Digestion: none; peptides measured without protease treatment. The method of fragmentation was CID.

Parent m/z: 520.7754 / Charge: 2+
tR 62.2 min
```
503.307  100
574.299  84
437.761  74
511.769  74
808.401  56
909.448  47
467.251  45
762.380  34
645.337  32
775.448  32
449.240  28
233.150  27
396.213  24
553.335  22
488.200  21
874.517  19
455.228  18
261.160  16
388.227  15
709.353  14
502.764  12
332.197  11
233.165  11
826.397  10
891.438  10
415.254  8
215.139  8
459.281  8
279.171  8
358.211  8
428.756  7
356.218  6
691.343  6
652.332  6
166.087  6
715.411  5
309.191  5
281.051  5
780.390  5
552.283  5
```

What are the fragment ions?
y2 +TI 233.150 | y3 +Y 396.213 | y4 +A 467.251 | y6 +GQ 652.332 | y7 +G 709.353 | y8 +A 780.390 | b2 +IF 261.160 | b3 +A 332.197 | b6 +GGQ 574.299 | b7 +A 645.337 | b8 +Y 808.401 | b9 +T 909.448 | y2-H2O 215.139 | y4-H2O 449.240 | y7-H2O 691.343 | y8-H2O 762.380 | b9-H2O 891.438 | a2 233.165 | parent-H2O^2+ 511.769

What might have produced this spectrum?
1. IFAGGQAYTI, probability 99%